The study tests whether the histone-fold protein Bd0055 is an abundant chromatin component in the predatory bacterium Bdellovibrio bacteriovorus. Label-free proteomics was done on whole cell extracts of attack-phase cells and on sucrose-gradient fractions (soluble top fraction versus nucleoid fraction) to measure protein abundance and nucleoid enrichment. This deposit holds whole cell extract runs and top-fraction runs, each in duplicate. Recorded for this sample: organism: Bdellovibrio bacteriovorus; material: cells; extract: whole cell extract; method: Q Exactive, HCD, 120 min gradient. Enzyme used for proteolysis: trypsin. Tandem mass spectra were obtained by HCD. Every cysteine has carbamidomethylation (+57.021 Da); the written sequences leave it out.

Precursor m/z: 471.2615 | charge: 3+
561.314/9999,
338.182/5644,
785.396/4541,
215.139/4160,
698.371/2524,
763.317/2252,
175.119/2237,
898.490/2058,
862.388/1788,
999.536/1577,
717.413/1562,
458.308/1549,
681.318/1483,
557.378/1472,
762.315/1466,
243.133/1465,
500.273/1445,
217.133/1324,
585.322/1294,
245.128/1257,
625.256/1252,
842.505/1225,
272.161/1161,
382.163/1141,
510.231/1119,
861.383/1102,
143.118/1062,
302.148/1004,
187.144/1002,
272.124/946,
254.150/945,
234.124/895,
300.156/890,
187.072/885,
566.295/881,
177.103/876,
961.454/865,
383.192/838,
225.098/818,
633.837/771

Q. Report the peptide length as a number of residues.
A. 13 residues in total.

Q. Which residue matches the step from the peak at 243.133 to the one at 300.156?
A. The difference is 57.023, which corresponds to glycine (G), residue mass 57.021.

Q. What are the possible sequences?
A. IEGLTLSHPAFAR
Confidence: confident, 99%

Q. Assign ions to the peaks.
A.
  561.31 y5
  338.18 LSH internal
  785.40 y7
  215.14 a2
  698.37 y6
  175.12 y1
  898.49 y8
  999.54 y9
  243.13 b2
  500.27 y9^2
  585.32 y11^2
  272.16 a3
  300.16 b3
  187.07 EG internal
  225.10 SH internal

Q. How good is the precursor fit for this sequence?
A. A theoretical m/z of 471.2613 puts the error at +0.5 ppm.